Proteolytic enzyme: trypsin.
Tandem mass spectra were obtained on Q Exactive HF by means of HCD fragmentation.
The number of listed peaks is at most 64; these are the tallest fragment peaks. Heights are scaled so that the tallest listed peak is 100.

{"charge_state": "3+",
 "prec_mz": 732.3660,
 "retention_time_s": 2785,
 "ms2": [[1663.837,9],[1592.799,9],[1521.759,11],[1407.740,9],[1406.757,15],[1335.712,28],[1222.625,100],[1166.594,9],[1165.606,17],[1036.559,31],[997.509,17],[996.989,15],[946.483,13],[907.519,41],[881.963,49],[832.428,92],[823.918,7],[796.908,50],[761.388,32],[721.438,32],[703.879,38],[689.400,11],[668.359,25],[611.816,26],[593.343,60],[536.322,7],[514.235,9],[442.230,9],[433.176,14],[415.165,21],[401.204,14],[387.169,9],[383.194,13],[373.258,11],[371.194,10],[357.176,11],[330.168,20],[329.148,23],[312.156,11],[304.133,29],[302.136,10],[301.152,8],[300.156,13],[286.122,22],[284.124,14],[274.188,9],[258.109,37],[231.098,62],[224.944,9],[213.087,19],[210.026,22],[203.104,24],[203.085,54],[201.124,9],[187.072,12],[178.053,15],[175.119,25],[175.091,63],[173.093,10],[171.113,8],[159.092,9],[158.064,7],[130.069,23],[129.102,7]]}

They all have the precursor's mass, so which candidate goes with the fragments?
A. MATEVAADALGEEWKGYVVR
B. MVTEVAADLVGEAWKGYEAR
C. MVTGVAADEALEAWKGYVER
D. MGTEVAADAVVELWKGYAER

Option A: MATEVAADALGEEWKGYVVR. b and y ions matched to peaks: 26 for A, 1 for B, 3 for C and 2 for D.

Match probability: 0.99
Explained peaks: 159.092 immonium W, 171.113 VA internal, 173.093 AT internal, 175.091 a2, 175.119 y1, 187.072 AD internal, 203.085 b2, 203.104 TE-CO internal, 213.087 TE-H2O internal, 231.098 TE internal, 258.109 AAD internal, 274.188 y2, 284.124 ATE-H2O internal, 286.122 b3-H2O, 300.156 EVA internal, 302.136 ATE internal, 304.133 b3, 312.156 TEV-H2O internal, 329.148 AADA internal, 330.168 TEV internal, 357.176 VAAD internal, 371.194 EVAA internal, 373.258 y3, 401.204 ATEV internal, 415.165 b4-H2O, 433.176 b4, 514.235 b5-H2O, 536.322 y4, 593.343 y5, 611.816 y10++, 668.359 y11++, 703.879 y12++, 721.438 y6, 761.388 y13++, 796.908 y14++, 823.918 y15-NH3++, 832.428 y15++, 881.963 y16++, 907.519 y7, 946.483 y17++, 1036.559 y8, 1165.606 y9, 1222.625 y10, 1335.712 y11, 1406.757 y12, 1521.759 y13, 1592.799 y14, 1663.837 y15